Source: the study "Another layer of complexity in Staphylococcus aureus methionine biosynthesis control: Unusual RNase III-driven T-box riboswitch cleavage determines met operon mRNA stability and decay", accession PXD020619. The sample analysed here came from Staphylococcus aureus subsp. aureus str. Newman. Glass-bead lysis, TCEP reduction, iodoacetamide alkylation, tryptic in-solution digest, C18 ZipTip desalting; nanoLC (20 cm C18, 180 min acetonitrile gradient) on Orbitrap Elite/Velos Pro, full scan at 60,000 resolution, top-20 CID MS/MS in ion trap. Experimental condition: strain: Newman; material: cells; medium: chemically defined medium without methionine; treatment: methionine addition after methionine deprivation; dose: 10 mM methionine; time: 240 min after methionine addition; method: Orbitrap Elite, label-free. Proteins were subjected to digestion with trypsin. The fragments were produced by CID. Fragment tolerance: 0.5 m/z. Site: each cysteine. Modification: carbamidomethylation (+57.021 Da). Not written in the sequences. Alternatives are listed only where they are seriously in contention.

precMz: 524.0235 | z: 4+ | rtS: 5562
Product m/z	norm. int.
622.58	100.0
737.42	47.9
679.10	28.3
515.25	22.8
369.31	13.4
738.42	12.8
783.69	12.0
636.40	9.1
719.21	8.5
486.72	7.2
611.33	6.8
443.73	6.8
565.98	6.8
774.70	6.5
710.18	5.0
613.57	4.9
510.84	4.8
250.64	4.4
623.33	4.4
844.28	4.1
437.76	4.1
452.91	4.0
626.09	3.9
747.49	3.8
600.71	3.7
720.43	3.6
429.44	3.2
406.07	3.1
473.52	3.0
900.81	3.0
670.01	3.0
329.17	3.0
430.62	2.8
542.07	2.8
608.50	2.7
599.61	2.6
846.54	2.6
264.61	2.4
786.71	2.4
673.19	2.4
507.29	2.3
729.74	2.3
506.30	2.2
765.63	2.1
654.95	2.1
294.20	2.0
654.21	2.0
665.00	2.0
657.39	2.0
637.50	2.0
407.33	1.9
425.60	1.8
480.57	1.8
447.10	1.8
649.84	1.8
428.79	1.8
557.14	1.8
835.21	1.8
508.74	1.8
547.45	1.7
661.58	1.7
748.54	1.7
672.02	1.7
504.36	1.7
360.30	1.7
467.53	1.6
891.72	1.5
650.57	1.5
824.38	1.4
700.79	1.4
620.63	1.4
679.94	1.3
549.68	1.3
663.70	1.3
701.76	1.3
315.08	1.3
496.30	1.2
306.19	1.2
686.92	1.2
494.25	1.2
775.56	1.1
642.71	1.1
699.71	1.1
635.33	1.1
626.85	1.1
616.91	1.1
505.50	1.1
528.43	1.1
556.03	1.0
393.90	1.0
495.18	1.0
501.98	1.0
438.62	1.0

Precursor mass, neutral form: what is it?
In daltons, 2092.065, from (m/z − 1.00728) × 4.

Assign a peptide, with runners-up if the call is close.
{"AKNDVEETKDIITDNLFK": 0.99}

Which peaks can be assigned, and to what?
y2 294.20, y6(2+) 369.31, b11(2+) 622.58, y5 636.40, y5 isotope 637.50, b12(2+) 679.10, y12(2+) 719.21, y6 737.42, y6 isotope 738.42, y13(2+) 783.69